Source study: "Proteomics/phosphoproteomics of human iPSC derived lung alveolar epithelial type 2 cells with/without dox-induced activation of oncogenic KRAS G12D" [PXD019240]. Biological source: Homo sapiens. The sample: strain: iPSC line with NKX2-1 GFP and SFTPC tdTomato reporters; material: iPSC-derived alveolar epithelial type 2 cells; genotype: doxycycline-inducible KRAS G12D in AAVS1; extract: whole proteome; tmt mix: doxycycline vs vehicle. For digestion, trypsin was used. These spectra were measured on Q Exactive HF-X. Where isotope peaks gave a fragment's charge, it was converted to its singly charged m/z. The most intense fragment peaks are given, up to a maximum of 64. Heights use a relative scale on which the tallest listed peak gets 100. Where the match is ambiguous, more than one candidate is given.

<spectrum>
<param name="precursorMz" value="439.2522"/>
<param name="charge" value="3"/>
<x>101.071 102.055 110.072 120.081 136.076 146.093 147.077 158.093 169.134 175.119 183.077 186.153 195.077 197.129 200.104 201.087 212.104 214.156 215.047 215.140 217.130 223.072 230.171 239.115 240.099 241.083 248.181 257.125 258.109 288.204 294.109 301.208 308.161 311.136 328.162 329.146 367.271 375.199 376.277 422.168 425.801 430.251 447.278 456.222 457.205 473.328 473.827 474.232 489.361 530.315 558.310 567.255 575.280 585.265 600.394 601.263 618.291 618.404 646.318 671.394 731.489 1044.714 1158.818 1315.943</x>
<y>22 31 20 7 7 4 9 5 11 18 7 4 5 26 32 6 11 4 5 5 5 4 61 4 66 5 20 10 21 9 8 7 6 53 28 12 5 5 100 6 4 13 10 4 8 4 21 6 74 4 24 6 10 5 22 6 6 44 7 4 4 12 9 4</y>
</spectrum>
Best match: EQAQQIELK(tmt) 99%
Mods: a TMT 6/10/11-plex tag on K9
Molecular formula: C54[13C]4H99N14[15N]O19
Precursor error: +0.1 ppm
Explained intensity: 62%
Backbone bonds with an ion: 7 of 8
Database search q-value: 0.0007
Protein: Presequence protease, mitochondrial (PITRM1, Q5JRX3)
Protein positions: 634-642
Taxon: Homo sapiens
Peaks accounted for: 376.277 = y(1), 489.361 = y(2), 618.404 = y(3), 731.489 = y(4), 258.109 = b(2), 329.146 = b(3), 457.205 = b(4), 585.265 = b(5), 600.394 = y(3)-H2O, 240.099 = b(2)-H2O, 241.083 = b(2)-NH3, 311.136 = b(3)-H2O, 567.255 = b(5)-H2O, 102.055 = a(1), 200.104 = internal QA, 257.125 = internal QQ, 328.162 = internal QAQ, 456.222 = internal QAQQ, 101.071 = imm(Q), 230.171 = intact tag